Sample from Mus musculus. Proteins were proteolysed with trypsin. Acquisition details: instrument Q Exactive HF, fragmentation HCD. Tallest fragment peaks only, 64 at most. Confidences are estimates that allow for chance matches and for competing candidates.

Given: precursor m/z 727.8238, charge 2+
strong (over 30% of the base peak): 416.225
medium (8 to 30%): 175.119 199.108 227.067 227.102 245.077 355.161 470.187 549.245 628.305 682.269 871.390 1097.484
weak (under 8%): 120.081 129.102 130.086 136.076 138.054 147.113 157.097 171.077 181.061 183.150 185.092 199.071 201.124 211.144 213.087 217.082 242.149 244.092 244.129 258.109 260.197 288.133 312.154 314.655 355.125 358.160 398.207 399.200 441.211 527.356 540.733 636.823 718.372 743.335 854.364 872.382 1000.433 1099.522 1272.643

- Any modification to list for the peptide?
  None to report.

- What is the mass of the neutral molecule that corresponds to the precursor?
  It comes to 1453.633 Da, via (m/z − 1.00728) × 2.

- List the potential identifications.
  EDIPEQDPDPGSR (0.99)

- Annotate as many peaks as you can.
  175.119 y1+ | 416.225 y4+ | 628.305 y6+ | 314.655 y6++ | 743.335 y7+ | 871.390 y8+ | 1000.433 y9+ | 1097.484 y10+ | 549.245 y10++ | 245.077 b2+ | 358.160 b3+ | 399.200 y4-NH3+ | 854.364 y8-NH3+ | 540.733 y10-NH3++ | 227.067 b2-H2O+ | 217.082 a2+ | 183.150 internal IP-CO | 185.092 internal DP-CO | 199.108 internal PE-CO | 211.144 internal IP | 213.087 internal DP | 227.102 internal PE | 244.092 internal QD | 258.109 internal EQ | 355.161 internal PEQ | 470.187 internal PEQD | 682.269 internal PEQDPD

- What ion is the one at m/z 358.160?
  At m/z 358.160: b3+, corresponding to the first 3 residues (EDI), charge 1+.

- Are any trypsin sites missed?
  None.

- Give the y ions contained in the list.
  y1, y4, y6, y7, y8, y9 and y10.